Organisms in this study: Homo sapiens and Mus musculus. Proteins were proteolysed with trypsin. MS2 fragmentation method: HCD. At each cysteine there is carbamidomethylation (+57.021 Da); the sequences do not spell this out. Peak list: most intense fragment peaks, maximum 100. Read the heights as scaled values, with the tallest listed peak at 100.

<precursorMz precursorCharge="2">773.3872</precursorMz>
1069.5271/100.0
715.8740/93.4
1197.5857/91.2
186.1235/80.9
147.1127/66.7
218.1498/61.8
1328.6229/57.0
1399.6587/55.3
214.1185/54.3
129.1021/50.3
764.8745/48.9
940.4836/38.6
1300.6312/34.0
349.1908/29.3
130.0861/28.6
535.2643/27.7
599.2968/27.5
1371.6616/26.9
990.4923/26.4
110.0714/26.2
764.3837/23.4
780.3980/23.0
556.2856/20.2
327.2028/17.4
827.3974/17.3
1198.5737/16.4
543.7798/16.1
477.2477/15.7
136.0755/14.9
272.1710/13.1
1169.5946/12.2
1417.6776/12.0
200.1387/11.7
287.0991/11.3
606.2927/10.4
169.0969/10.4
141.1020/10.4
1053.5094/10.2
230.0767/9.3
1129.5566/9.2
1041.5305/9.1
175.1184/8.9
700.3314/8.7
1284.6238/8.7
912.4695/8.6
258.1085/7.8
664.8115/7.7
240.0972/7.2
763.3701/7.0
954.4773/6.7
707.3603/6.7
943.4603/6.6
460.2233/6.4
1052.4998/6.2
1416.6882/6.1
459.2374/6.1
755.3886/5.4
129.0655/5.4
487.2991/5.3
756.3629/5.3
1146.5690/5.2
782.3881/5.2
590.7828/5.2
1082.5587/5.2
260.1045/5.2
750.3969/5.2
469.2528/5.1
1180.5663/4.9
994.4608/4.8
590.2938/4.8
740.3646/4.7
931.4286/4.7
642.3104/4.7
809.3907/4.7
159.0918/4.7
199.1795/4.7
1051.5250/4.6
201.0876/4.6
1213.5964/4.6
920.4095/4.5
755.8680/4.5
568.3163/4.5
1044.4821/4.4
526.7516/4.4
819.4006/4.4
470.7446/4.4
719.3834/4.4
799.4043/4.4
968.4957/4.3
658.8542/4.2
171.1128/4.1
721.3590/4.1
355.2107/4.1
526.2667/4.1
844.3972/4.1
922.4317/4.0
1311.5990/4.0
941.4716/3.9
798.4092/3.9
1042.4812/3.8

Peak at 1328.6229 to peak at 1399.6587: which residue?
The separation is 71.0358, consistent with alanine (A) at residue mass 71.0371.

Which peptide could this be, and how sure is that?
DNGIRPSSLEQMAK - 99%

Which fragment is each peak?
y1 147.1127
y2 218.1498
y3 349.1908
y4 477.2477
y5 606.2927
y6 719.3834
y9 990.4923
y12^2+ 658.8542
y13^2+ 715.8740
b2 230.0767
b3 287.0991
b5 556.2856
b7 740.3646
b8 827.3974
b9 940.4836
b9^2+ 470.7446
b10 1069.5271
b10^2+ 535.2643
b11 1197.5857
b11^2+ 599.2968
b12 1328.6229
b12^2+ 664.8115
b13 1399.6587
b13^2+ 700.3314
y1-H2O 129.1021
y1-NH3 130.0861
y2-H2O 200.1387
y4-H2O 459.2374
y4-NH3 460.2233
y10-NH3 1129.5566
y13-NH3^2+ 707.3603
b8-H2O 809.3907
b10-H2O 1051.5250
b10-NH3 1052.4998
b10-H2O^2+ 526.2667
b10-NH3^2+ 526.7516
b11-NH3 1180.5663
b11-H2O^2+ 590.2938
b11-NH3^2+ 590.7828
b12-NH3 1311.5990
a8 799.4043
a10 1041.5305
a11 1169.5946
a12 1300.6312
a13 1371.6616
precursor-H2O^2+ 764.3837
precursor-NH3^2+ 764.8745
GI internal 171.1128
EQ-H2O internal 240.0972
EQ internal 258.1085
QM internal 260.1045
PSSLEQ internal 642.3104

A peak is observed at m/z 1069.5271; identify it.
m/z 1069.5271 is assigned as b10, that is, the first 10 residues (DNGIRPSSLE), charge 1+.

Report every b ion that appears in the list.
b2, b3, b5, b7, b8, b9, b10, b11, b12 and b13.

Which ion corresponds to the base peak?
The signal at m/z 1069.5271 is annotated b10: the first 10 residues (DNGIRPSSLE), charge 1+.